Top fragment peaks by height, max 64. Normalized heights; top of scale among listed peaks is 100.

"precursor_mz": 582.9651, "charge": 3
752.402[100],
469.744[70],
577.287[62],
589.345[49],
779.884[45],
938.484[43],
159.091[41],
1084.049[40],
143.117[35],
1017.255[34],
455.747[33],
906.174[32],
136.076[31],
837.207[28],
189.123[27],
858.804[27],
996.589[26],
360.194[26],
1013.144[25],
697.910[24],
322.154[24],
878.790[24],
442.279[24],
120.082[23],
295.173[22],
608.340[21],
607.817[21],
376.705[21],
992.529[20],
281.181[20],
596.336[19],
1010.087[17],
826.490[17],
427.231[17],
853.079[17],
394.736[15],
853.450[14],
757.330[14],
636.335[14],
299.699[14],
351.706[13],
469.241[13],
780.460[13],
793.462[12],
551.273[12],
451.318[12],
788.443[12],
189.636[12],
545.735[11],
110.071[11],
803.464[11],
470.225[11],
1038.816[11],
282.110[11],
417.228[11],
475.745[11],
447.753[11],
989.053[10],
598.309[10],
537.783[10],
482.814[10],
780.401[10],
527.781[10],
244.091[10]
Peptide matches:
1. [TMTpro]-HFYWYLTNEGI (0.99)
Molecular formula: C79[13C]7H116N16[15N]2O21 | Calculated monoisotopic mass: 1745.8738 Da | Mass error: -0.2 ppm | Intensity explained: 41% | Backbone bonds with an ion: 6 of 10 | Order taken from the database: H1-F2, T7-E9, G10-I11
Annotated peaks:
m/z 110.071: imm. H
m/z 120.082: imm. F
m/z 136.076: imm. Y
m/z 159.091: imm. W
m/z 189.123: y2
m/z 244.091: int(NE)
m/z 295.173: b2++
m/z 376.705: b3++
m/z 469.744: b4++
m/z 551.273: b5++
m/z 577.287: precursor-NH3+++
m/z 589.345: b2
m/z 607.817: b6++
m/z 752.402: b3
m/z 779.884: b9++
m/z 938.484: b4

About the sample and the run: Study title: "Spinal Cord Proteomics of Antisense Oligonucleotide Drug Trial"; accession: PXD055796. Sample species: Homo sapiens. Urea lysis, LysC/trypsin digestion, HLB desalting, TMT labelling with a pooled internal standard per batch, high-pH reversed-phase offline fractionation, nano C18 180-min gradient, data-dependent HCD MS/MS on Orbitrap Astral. Sample details: run type: fraction series; material: spinal cord tissue; extract: high-pH reversed-phase peptide fraction; fraction: 06. Enzymatic digestion was performed using trypsin. The measurements used Orbitrap Astral as the mass spectrometer and HCD for fragmentation.